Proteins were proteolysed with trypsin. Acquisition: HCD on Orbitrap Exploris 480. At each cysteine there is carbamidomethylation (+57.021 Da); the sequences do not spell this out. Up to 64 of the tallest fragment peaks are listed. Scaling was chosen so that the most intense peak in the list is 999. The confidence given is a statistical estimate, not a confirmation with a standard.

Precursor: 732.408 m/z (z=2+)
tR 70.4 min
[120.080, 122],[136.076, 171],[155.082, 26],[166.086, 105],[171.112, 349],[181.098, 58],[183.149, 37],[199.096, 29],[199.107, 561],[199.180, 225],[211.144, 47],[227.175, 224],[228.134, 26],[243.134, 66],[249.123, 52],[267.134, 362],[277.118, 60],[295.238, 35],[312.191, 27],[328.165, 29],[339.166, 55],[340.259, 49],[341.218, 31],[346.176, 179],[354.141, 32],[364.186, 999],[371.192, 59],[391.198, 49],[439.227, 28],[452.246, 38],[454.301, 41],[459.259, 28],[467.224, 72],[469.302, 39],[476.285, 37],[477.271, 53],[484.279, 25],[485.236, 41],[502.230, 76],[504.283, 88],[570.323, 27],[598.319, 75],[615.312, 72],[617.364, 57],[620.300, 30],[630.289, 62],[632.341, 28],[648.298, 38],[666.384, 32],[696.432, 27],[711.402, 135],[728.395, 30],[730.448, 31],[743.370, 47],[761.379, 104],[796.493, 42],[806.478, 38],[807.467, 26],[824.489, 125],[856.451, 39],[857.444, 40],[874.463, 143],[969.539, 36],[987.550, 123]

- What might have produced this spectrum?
  LIIEQGGLYLPTF
Posterior probability: 99%
Other possibilities: nothing close

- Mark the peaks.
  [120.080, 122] [immonium F],[136.076, 171] [immonium Y],[155.082, 26] [?],[166.086, 105] [y1],[171.112, 349] [internal-GL],[181.098, 58] [internal-PT-H2O],[183.149, 37] [internal-LP-CO],[199.096, 29] [?],[199.107, 561] [internal-PT],[199.180, 225] [a2],[211.144, 47] [internal-LP],[227.175, 224] [b2],[228.134, 26] [internal-GGL],[243.134, 66] [internal-IE],[249.123, 52] [y2-H2O],[267.134, 362] [y2],[277.118, 60] [?],[295.238, 35] [?],[312.191, 27] [internal-LPT],[328.165, 29] [?],[339.166, 55] [?],[340.259, 49] [b3],[341.218, 31] [?],[346.176, 179] [y3-H2O],[354.141, 32] [?],[364.186, 999] [y3],[371.192, 59] [internal-IEQ],[391.198, 49] [internal-GGLY],[439.227, 28] [?],[452.246, 38] [?],[454.301, 41] [?],[459.259, 28] [y4-H2O],[467.224, 72] [?],[469.302, 39] [b4],[476.285, 37] [?],[477.271, 53] [y4],[484.279, 25] [internal-IIEQ],[485.236, 41] [?],[502.230, 76] [?],[504.283, 88] [?],[570.323, 27] [?],[598.319, 75] [?],[615.312, 72] [?],[617.364, 57] [?],[620.300, 30] [?],[630.289, 62] [?],[632.341, 28] [?],[648.298, 38] [?],[666.384, 32] [?],[696.432, 27] [?],[711.402, 135] [b7],[728.395, 30] [?],[730.448, 31] [?],[743.370, 47] [?],[761.379, 104] [?],[796.493, 42] [a8],[806.478, 38] [b8-H2O],[807.467, 26] [b8-NH3],[824.489, 125] [b8],[856.451, 39] [?],[857.444, 40] [?],[874.463, 143] [?],[969.539, 36] [b9-H2O],[987.550, 123] [b9]

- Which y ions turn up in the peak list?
  y1, y2, y3 and y4.

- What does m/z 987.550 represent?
  The peak at m/z 987.550 is b9: the first 9 residues (LIIEQGGLY), charge 1+.